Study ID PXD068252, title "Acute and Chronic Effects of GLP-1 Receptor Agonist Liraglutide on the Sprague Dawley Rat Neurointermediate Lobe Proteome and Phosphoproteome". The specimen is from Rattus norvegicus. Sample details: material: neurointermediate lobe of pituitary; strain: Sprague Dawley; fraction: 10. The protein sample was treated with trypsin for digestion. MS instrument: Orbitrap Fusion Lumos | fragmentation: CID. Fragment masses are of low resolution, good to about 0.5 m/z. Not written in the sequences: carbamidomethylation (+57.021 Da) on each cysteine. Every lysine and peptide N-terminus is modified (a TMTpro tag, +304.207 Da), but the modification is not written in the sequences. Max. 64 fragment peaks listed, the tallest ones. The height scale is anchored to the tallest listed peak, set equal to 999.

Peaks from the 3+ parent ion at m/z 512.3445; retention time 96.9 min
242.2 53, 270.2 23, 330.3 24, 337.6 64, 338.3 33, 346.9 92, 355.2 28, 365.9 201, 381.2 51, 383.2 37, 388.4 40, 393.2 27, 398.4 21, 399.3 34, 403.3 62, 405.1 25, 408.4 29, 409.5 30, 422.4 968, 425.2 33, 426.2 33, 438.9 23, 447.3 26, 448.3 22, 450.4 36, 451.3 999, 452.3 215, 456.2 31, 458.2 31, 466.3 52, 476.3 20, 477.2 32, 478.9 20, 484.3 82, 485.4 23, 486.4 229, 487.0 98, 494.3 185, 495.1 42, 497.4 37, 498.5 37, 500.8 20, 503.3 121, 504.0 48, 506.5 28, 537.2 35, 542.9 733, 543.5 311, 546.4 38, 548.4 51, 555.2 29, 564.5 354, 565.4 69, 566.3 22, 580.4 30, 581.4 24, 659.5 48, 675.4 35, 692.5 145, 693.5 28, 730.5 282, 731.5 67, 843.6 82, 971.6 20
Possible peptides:
1. AGILAIQLK 99%
Modified residues: only the fixed ones
Theoretical neutral mass: 1534.0103 Da
Error: +0.9 ppm
Bonds covered: 6 of 8
Protein: Trafficking protein particle complex subunit 11 (Trappc11, D3ZHI8)
Location: 414-422
Species: Rattus norvegicus
Measured neutral mass: 1534.012 Da
Peak identities: 330.3 b4^2, 346.9 y3^2, 365.9 b5^2, 403.3 y4^2, 422.4 b6^2, 438.9 y5^2, 451.3 y1, 452.3 y1 iso1, 486.4 b7^2, 542.9 b8^2, 564.5 y2, 565.4 y2 iso1, 580.4 y8^2, 659.5 b4, 675.4 y3-NH3, 692.5 y3, 693.5 y3 iso1, 730.5 b5, 731.5 b5 iso1, 843.6 b6, 971.6 b7